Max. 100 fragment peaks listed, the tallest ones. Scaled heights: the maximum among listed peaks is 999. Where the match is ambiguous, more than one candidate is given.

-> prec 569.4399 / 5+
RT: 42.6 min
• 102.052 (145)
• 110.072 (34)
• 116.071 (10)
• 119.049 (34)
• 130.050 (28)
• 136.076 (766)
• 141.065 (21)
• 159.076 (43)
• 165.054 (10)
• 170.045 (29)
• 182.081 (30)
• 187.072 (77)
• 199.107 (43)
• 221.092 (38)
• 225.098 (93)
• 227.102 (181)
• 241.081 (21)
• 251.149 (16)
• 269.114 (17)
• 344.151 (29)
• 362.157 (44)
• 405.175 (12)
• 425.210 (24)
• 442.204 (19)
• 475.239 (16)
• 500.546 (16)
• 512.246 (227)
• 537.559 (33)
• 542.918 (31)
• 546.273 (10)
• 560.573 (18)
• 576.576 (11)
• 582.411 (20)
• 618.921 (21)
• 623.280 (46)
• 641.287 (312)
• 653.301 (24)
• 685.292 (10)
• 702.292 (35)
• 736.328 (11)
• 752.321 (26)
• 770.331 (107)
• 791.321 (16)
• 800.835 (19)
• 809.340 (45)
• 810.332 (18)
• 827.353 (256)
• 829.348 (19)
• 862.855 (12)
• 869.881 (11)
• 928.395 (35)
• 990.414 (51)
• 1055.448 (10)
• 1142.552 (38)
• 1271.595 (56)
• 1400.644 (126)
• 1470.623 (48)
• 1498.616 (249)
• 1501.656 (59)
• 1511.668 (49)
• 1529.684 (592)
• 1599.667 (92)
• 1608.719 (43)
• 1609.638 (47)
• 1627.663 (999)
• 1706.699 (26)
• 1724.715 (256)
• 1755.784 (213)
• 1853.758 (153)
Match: EEALC(cam)STQAC(cam)PEGWSLWSEWGVC(cam)T, about even, 60% / anything else, about even, 40%
Annotated peaks: y15+ 1853.758; b7+ 791.321; b9+ 990.414; b15+ 1706.699; b2-H2O+ 241.081; b4-H2O+ 425.210

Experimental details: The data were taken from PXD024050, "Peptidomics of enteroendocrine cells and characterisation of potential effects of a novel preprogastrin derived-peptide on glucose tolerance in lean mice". The material is from Mus musculus. The spectra come from peptides that were not subjected to protease digestion. Source instrument: Q Exactive.